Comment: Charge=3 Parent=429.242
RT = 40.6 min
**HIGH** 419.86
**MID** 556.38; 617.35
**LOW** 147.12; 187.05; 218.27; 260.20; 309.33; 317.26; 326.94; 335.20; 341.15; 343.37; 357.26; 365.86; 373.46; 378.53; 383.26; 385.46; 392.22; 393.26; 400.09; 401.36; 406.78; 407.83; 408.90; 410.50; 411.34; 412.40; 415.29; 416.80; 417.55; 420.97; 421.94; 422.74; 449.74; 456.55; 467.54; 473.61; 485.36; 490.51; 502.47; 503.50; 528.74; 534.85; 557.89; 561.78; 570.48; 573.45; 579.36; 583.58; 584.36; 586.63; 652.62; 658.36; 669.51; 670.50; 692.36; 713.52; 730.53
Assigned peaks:
m/z 147.12: y1
m/z 503.50: y5
m/z 617.35: y6
m/z 730.53: y7
m/z 365.86: y7²⁺
m/z 556.38: b6
m/z 335.20: b7²⁺
Best candidate: KGLDAALNDAVAK
Match probability: 99%
Runners-up: none found
Mods: none | Molecular formula: C55H96N16O19 | Calculated monoisotopic mass: 1284.7038 Da | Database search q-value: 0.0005 | Protein match: Large ribosomal subunit protein bL28 (rpmB, Q8A999) | Position in protein: 62-74 | Taxon: Bacteroides thetaiotaomicron | Residues whose order the peaks leave open: K1-A6, D9-A12

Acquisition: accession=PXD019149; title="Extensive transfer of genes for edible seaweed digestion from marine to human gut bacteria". The sample was obtained from Bacteroides thetaiotaomicron. For digestion, trypsin was used. Mass spectrometer: LTQ Orbitrap Classic. Fragmentation method: CID. Fragment m/z values are accurate only to about 0.5.